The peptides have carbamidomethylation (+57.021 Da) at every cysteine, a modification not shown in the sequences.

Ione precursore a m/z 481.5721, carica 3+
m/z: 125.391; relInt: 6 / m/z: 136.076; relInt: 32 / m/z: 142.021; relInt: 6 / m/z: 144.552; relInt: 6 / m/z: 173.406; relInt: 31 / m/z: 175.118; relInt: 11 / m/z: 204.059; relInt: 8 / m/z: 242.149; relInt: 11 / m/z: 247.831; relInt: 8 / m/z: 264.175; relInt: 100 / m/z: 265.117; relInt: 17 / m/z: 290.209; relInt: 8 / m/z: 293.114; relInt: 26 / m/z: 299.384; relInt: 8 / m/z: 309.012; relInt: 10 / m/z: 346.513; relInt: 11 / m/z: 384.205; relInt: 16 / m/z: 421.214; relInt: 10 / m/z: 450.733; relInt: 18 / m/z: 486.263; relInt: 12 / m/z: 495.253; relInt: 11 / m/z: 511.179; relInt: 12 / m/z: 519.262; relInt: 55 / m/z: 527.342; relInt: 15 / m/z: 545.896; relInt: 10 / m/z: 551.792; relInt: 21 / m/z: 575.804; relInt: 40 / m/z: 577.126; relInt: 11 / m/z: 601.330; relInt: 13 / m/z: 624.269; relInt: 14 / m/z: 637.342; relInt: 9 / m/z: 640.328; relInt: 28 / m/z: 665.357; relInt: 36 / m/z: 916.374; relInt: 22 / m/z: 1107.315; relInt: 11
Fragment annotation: 175.118 [y1], 527.342 [y4], 264.175 [y4++], 450.733 [y7++], 519.262 [y8++], 346.513 [y8+++], 575.804 [y9++], 384.205 [y9+++], 640.328 [y10++], 293.114 [b2], 916.374 [b7], 265.117 [a2], 511.179 [int(HEED)], 136.076 [immonium Y]
Best hit: YEIHEEDPVRR 99%
Chemical formula: C62H95N19O21 | Calculated monoisotopic mass: 1441.6950 Da | Matched intensity: 61% | Cleavages seen: 6 of 10 | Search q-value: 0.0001 | Protein match: p-aminobenzoate N-oxygenase AurF (FEAC_14740, A0A0D8FUP8) | Protein positions: 96-106 | Taxon: Ferrimicrobium acidiphilum | Measured neutral mass: 1441.694 Da | Residues the ladder does not order: E5-D7, P8-R10

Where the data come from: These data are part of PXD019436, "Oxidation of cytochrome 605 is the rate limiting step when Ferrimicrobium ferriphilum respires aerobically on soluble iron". The sample was taken from Ferrimicrobium acidiphilum DSM 19497. Sample details: strain: DSM 19497; material: cells. Protease for the digest: trypsin. Tandem mass spectra were obtained on Orbitrap Fusion by means of HCD fragmentation.